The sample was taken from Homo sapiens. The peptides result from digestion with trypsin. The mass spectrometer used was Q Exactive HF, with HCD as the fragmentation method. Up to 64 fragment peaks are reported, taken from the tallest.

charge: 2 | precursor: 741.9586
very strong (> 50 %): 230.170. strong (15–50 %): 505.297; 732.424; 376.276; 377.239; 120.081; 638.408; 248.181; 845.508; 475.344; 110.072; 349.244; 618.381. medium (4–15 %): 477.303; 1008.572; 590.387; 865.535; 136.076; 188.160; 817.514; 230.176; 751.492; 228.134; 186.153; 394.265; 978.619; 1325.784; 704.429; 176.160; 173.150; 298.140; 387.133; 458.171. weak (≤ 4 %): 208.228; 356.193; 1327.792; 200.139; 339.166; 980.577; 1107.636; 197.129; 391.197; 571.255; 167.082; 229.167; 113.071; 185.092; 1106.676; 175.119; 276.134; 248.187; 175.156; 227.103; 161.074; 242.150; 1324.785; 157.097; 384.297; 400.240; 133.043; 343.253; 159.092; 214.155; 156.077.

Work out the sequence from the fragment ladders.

From precursor m/z 741.9586 and charge 2+, the neutral mass comes to 1481.903 Da.

Here is the y series, read from the C-terminus and starting from water plus a proton (19.018):
y1 376.276: +357.258 = K(+229.16)
y2 475.344: +99.068 = V
y3 638.408: +163.064 = Y
y4 751.492: +113.084 = L/I
y5 865.535: +114.043 = N
y6 978.619: +113.084 = L/I
y7 1106.676: +128.057 = Q
From: last y ion; to: whole peptide (MH+); difference: 376.23 = F with the terminal +229.16

Reading from the N-terminal end, the b series starts at a proton (1.007):
b1 377.239: +376.232 = F with the terminal +229.16
b2 505.297: +128.058 = Q
b3 618.381: +113.084 = L/I
b4 732.424: +114.043 = N
b5 845.508: +113.084 = L/I
b6 1008.572: +163.064 = Y
b7 1107.636: +99.064 = V
Subtracting water and the last b ion from MH+: 357.26 = K(+229.16)

With a calculated mass of 1481.901 Da, [+229.1629]-FQINIYVK[+229.1629] is the matched peptide. Telling L from I takes more than these masses.

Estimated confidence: 99%
Marked peaks:
120.081 → imm F
136.076 → imm Y
200.139 → int(IN-CO)
214.155 → int(QI-CO)
228.134 → int(IN)
230.170 → tag ion
242.150 → int(QI)
349.244 → a1+
356.193 → int(QIN)
376.276 → y1+
377.239 → b1+
391.197 → int(NIY)
475.344 → y2+
477.303 → a2+
505.297 → b2+
590.387 → a3+
618.381 → b3+
638.408 → y3+
704.429 → a4+
732.424 → b4+
751.492 → y4+
817.514 → a5+
845.508 → b5+
865.535 → y5+
978.619 → y6+
980.577 → a6+
1008.572 → b6+
1106.676 → y7+
1107.636 → b7+